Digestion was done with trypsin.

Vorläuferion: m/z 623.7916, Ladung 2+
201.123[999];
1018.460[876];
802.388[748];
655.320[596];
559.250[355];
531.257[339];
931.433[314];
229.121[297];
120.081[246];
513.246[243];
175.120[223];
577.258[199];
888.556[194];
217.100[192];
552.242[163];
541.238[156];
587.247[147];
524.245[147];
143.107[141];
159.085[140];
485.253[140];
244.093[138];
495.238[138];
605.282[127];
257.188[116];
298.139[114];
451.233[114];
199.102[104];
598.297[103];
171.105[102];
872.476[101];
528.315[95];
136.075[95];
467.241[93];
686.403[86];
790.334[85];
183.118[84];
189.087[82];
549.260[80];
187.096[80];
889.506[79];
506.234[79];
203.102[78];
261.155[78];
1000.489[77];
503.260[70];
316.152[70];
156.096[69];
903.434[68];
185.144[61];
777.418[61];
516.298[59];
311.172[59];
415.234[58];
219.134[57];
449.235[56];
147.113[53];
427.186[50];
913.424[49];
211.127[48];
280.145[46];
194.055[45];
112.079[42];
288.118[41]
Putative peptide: DLSEFGFFER
Chance of being right: 99%
Calculated monoisotopic mass: 1245.5666 Da | Precursor error: +1.6 ppm | Intensity explained: 47% | Bonds covered: 7 of 9 | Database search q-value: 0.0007 | Observed mass: 1245.569 Da | Residues the ladder does not order: D1-L2, F8-E9
Fragment ions:
201.12  a2
1018.46  y8
802.39  y6
655.32  y5
931.43  y7
229.12  b2
120.08  immonium F
175.12  y1
298.14  b3-H2O
451.23  y3
598.30  y4
316.15  b3
427.19  b4-H2O
913.42  y7-H2O